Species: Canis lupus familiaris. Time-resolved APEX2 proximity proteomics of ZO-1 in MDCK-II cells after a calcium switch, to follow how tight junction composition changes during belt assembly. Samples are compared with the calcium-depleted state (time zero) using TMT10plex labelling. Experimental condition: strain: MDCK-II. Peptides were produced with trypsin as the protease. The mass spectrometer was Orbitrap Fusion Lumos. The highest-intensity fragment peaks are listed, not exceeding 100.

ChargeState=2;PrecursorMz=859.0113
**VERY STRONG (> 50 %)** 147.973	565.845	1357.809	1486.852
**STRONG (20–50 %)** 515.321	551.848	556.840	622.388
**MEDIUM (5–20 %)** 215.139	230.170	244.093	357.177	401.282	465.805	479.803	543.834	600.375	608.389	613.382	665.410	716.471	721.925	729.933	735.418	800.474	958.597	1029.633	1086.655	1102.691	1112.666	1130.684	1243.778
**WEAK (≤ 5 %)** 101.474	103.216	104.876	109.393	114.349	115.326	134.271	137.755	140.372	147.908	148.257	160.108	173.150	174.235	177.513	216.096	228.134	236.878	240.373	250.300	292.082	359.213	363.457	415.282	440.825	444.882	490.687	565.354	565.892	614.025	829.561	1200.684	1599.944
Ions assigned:
215.139 → TI internal
228.134 → IN internal
230.170 → intact tag
359.213 → b1
515.321 → b5++
556.840 → b6-H2O++
565.845 → b6++
613.382 → b7-H2O++
622.388 → b7++
716.471 → b2
829.561 → b3
958.597 → b4
1029.633 → b5
1102.691 → a6
1112.666 → b6-H2O
1130.684 → b6
1243.778 → b7
1357.809 → b8
Proposed peptide: (tmt)-EK(tmt)LEATINDLI (prob. 99%)
Chemical formula: C71[13C]8H135N15[15N]2O24 | Error: +0.3 ppm | Backbone bonds with an ion: 8 of 10 | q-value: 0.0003 | Order taken from the database: D9-I11